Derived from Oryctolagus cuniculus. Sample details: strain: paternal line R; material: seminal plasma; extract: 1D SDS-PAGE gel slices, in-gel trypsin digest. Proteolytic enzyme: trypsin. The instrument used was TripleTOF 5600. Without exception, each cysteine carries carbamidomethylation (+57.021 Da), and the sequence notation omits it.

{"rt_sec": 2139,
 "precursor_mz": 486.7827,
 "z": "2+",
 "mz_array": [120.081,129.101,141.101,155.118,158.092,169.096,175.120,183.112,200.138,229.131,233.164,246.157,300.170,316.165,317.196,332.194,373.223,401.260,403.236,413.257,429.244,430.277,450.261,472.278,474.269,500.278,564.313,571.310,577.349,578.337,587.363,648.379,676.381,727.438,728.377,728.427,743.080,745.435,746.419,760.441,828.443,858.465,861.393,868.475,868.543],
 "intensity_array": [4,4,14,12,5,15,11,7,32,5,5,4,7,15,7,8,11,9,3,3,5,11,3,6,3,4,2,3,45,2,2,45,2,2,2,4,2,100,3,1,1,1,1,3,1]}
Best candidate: NLPAFLAAR
Estimated probability: 99%
Intensity explained: 71%; Backbone bonds with an ion: 7 of 8; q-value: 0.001; Protein's organism: Oryctolagus cuniculus
Peak labels: imm(F) (120.081), y1-NH3 (158.092), y1 (175.120), a2 (200.138), y2-NH3 (229.131), y2 (246.157), y3-NH3 (300.170), int(PAF) (316.165), y3 (317.196), y7^2 (373.223), int(AFLA) (403.236), y4-NH3 (413.257), y4 (430.277), y5 (577.349), y6 (648.379), y7 (745.435)